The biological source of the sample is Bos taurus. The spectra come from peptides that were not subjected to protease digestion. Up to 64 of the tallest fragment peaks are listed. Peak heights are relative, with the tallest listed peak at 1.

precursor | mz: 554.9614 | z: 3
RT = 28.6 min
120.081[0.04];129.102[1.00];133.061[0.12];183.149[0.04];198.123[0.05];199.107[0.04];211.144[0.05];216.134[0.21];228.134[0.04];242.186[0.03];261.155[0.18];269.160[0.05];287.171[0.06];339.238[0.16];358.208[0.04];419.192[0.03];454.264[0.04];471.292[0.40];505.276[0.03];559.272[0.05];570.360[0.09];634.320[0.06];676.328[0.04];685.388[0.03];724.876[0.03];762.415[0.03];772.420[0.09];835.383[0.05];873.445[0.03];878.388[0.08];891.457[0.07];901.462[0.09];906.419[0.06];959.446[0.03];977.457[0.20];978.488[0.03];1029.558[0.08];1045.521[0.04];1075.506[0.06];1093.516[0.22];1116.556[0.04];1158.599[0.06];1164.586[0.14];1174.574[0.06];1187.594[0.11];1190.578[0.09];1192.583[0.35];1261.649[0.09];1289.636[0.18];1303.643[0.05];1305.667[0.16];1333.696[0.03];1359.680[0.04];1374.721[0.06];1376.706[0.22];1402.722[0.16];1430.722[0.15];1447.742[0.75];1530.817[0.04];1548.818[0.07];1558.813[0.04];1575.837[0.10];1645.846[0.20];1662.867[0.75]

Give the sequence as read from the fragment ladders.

Precursor m/z 554.9614 at 3+ works out to 1661.862 Da neutral mass.

y ladder (C-terminus first), start = water + proton (19.018):
y1 133.061: +114.043 = N
y2 261.155: +128.094 = K
y4 471.292: +210.137 = a gap that could be L/I + P
y5 570.360: +99.068 = V
y6 685.388: +115.028 = D
y7 772.420: +87.032 = S
y8 901.462: +129.042 = E
y9 1029.558: +128.096 = K
y10 1158.599: +129.041 = E
y11 1305.667: +147.068 = F
y12 1376.706: +71.039 = A
y13 1447.742: +71.036 = A
y14 1575.837: +128.095 = K
Step from the final y ion to the whole peptide (MH+): 87.03 = S

b-ion series, N-terminus onward, starting at 1.007 (a proton):
b2 216.134: +215.127 = a gap that could be K + S
b3 287.171: +71.037 = A
b4 358.208: +71.037 = A
b5 505.276: +147.068 = F
b6 634.320: +129.044 = E
b7 762.415: +128.095 = K
b8 891.457: +129.042 = E
b9 978.488: +87.031 = S
b10 1093.516: +115.028 = D
b11 1192.583: +99.067 = V
b12 1289.636: +97.053 = P
b13 1402.722: +113.086 = L/I
b14 1530.817: +128.095 = K
Gap from the last b ion to MH+ - H2O: 114.04 = N

SKAAFEKESDVPLKN is the matched peptide, and its calculated mass is 1661.862 Da. The masses do not tell L from I, so that choice is not read from the ladders.

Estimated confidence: 99%
Assignments:
* 120.081 = imm F
* 133.061 = y1
* 183.149 = internal PL-CO
* 198.123 = b2-H2O
* 199.107 = b2-NH3
* 211.144 = internal PL
* 216.134 = b2
* 242.186 = internal LK
* 261.155 = y2
* 269.160 = b3-H2O
* 287.171 = b3
* 339.238 = internal PLK
* 358.208 = b4
* 419.192 = internal AAFE
* 454.264 = y4-NH3
* 471.292 = y4
* 505.276 = b5
* 570.360 = y5
* 634.320 = b6
* 685.388 = y6
* 762.415 = b7
* 772.420 = y7
* 873.445 = b8-H2O
* 891.457 = b8
* 901.462 = y8
* 978.488 = b9
* 1029.558 = y9
* 1075.506 = b10-H2O
* 1093.516 = b10
* 1158.599 = y10
* 1164.586 = a11
* 1174.574 = b11-H2O
* 1192.583 = b11
* 1261.649 = a12
* 1289.636 = b12
* 1305.667 = y11
* 1359.680 = y12-NH3
* 1374.721 = a13
* 1376.706 = y12
* 1402.722 = b13
* 1430.722 = y13-NH3
* 1447.742 = y13
* 1530.817 = b14
* 1558.813 = y14-NH3
* 1575.837 = y14
* 1662.867 = p